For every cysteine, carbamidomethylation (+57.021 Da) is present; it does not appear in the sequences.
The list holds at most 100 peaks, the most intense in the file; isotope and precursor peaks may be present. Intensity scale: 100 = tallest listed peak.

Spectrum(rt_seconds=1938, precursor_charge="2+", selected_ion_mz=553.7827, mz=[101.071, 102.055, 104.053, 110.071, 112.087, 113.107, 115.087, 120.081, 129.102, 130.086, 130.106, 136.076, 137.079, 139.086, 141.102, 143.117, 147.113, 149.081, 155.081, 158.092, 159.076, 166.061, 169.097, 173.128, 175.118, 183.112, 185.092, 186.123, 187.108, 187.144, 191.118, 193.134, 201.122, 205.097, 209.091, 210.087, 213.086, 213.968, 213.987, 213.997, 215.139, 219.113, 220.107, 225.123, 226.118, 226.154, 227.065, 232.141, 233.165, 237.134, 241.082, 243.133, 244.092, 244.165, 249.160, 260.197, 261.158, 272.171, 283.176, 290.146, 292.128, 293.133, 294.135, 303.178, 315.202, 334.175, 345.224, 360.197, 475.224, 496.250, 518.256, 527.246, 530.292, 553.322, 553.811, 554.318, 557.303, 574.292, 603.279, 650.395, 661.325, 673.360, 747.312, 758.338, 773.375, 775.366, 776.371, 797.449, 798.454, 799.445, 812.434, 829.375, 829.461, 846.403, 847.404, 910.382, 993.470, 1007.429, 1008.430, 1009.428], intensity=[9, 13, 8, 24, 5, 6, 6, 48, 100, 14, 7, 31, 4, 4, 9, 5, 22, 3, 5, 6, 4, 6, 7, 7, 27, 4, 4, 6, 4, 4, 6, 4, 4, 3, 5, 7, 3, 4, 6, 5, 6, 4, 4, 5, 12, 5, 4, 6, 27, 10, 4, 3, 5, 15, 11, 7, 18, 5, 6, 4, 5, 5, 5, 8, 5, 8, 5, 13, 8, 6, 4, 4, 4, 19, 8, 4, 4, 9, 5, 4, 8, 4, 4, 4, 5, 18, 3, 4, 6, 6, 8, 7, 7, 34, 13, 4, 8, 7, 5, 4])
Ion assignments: Imm-F 120.08 | y8 846.40 | a2 233.17 | y1 175.12 | b2 261.16 | y7 775.37 | y3 360.20 | y8 13C 847.40 | y5 574.29 | y6 661.33 | y9 993.47 | y4 475.22 | y8-NH3 829.38 | y1-NH3 158.09 | Imm-R-NH3 112.09 | y7-NH3 758.34 | y7 13C 776.37
Rank 1: IFANSVDNAR
Match confidence: firm
Modifications: none
Chemical formula: C47H75N15O16
Calculated mass: 1105.5516 Da
Precursor mass error: -0.7 ppm
Bonds covered: 8 of 9
From protein: Keratin, type I cytoskeletal 18 (Krt18, P05784)
Location: 133-142
Taxon: Mus musculus
Cleavage: one end was not made by the enzyme
Order not fixed by the main ion series: N8-A9

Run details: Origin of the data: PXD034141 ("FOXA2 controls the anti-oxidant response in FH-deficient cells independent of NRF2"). Sampled organism(s): Mus musculus. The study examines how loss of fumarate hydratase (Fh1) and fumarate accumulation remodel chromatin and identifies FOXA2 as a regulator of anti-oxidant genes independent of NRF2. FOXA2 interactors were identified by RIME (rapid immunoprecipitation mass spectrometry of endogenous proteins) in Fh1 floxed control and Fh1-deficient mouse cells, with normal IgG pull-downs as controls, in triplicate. Sample conditions: strain: Fh1-/- clone 1 cell line; material: cells; genotype: Fh1 knockout; time: 48 hours culture; extract: RIME immunoprecipitation, on-bead tryptic digest. The protein sample was treated with trypsin for digestion. Instrument = Q Exactive HF; fragmentation = HCD.